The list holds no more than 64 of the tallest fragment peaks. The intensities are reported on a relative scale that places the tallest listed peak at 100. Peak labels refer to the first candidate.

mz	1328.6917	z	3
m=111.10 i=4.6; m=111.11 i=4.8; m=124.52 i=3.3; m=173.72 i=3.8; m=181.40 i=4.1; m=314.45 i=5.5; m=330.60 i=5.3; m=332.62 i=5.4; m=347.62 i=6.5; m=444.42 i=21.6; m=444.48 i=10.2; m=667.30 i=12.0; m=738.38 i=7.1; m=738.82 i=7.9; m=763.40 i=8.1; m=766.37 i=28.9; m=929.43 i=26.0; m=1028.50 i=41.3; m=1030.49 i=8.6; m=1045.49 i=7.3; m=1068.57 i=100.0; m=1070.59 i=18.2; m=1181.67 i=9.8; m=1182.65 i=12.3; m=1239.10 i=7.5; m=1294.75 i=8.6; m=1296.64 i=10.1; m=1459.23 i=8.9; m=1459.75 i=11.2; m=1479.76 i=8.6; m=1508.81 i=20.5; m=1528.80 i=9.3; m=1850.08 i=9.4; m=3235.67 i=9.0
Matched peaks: 763.40 = y6, 1068.57 = y9 +PHA, 1181.67 = y10 +L, 1294.75 = y11 +L, 1508.81 = y13 +DV, 667.30 = b6, 766.37 = b7 +V, 929.43 = b8 +Y, 1028.50 = b9 +V
Leading candidate: GNWATHVYVPYEAKEEFLDLLDVLLPHAQTYVPR, 0.90
Modifications: none
Formula: C187H275N45O52
Monoisotopic mass: 3983.0258 Da
Bonds covered: 9 of 33
Protein: U6 snRNA phosphodiesterase 1 (USB1, Q9BQ65)
Residues: 79-112
Species: Homo sapiens
Residues whose order the peaks leave open: G1-H6, P10-L21, D22-V23, P26-A28, Q29-R34

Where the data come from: Sample organism: Homo sapiens. Cleaved with trypsin. Note that fragmentation was by HCD.